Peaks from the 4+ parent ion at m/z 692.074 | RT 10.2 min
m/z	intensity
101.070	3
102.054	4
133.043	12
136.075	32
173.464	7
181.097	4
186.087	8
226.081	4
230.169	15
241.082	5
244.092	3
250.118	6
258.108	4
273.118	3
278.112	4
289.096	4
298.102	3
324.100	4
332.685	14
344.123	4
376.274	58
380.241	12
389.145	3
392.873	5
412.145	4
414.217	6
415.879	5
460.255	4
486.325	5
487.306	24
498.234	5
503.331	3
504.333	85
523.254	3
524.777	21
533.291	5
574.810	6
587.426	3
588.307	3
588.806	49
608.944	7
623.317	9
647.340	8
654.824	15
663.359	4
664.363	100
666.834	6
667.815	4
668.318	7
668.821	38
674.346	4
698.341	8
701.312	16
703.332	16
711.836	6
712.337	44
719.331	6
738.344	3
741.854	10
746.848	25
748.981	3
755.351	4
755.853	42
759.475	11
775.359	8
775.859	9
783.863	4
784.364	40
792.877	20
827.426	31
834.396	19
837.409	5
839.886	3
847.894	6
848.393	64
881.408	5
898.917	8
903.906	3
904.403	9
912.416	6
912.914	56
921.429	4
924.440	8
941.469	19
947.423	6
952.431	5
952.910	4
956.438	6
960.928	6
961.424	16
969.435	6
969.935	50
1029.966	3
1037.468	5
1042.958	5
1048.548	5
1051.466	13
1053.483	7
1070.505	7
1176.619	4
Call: (+229.16)-K(+229.16)GDC(+57.02)EQC(+57.02)SSGQENYC(+57.02)QK(+229.16) (0.99)
Chemical formula: C103[13C]12H184N29[15N]3O40S3
Explained intensity: 78%
Backbone bonds with an ion: 15 of 16
Source protein: alcohol dehydrogenase (NADP(+)) (CTHT_0000590, G0RYU3)
Residues: 106-122
Measured neutral mass: 2764.267 Da
Order not shown by the fragments: G2-D3
Fragment assignments: y1+ at 376.274; y2+ at 504.333; y3+ at 664.363; y3++ at 332.685; y4+ at 827.426; y4++ at 414.217; y5+ at 941.469; y6+ at 1070.505; b1+ at 587.426; b3+ at 759.475; b3++ at 380.241; b4++ at 460.255; b5+ at 1048.548; b5++ at 524.777; b6++ at 588.806; b7++ at 668.821; b8++ at 712.337; b9++ at 755.853; b10++ at 784.364; b11++ at 848.393; b12++ at 912.914; b13++ at 969.935; b14++ at 1051.466; y2-H2O+ at 486.325; y2-NH3+ at 487.306; y3-NH3+ at 647.340; y5-NH3+ at 924.440; y6-NH3+ at 1053.483; b8-H2O++ at 703.332; b9-H2O++ at 746.848; b10-H2O++ at 775.359; b11-NH3++ at 839.886; b12-H2O++ at 903.906; b12-NH3++ at 904.403; b13-H2O++ at 960.928; b13-NH3++ at 961.424; b14-NH3++ at 1042.958; int. GQ at 186.087; int. EN-H2O at 226.081; int. EN at 244.092; int. NY-CO at 250.118; int. EQ at 258.108; int. SGQ at 273.118; int. NY at 278.112; int. QC(+57.02) at 289.096; int. YC(+57.02) at 324.100; Imm-Q at 101.070; Imm-E at 102.054; Imm-C(cam) at 133.043; Imm-Y at 136.075; intact tag at 230.169; b10-H2O++ isotope at 775.859

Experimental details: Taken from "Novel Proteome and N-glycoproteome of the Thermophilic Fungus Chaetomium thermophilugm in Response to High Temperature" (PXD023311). Origin (species): Thermochaetoides thermophila. Conditions of this sample: strain: CGMCC 3.17990; material: mycelium; medium: CCM medium; time: 3 days growth; temperature: 30, 50 and 55 °C mixed in one TMT set; fraction: 10. Peptides were produced with trypsin as the protease. Data were collected with HCD fragmentation on Q Exactive Plus.